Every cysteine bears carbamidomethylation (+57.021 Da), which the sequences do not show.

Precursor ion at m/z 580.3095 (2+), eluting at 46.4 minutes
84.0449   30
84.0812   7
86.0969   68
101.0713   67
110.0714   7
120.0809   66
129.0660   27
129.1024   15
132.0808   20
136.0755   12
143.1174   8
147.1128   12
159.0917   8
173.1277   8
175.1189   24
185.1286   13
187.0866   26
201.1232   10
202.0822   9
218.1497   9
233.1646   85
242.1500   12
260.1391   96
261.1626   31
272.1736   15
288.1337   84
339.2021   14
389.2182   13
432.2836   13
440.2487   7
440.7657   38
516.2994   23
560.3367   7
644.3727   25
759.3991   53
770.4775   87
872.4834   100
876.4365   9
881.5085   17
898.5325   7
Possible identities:
  TWIDQELVR, 99%
Molecular formula: C52H82N14O16; Explained intensity: 47%; Residues whose order the peaks leave open: T1-W2, Q5-V8
Interpreted peaks: 175.1189 (y1) | 644.3727 (y5) | 759.3991 (y6) | 872.4834 (y7) | 288.1337 (b2) | 260.1391 (a2) | 84.0449 (imm. E-18) | 86.0969 (imm. L/I) | 101.0713 (imm. Q) | 159.0917 (imm. W)
Probably co-isolated: FLQPLQTLAK [z=2] - 147.1128 (y1) | 218.1497 (y2) | 389.2182 (b3) | 432.2836 (y4) | 560.3367 (y5) | 770.4775 (y7) | 898.5325 (y8)

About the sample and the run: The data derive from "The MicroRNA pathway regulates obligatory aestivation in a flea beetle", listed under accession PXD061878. The biological source of the sample is Psylliodes chrysocephalus. Sample conditions: material: whole body, adult females (pool of 4). Proteins were cut into peptides with trypsin. Fragmentation: HCD; instrument: Q Exactive.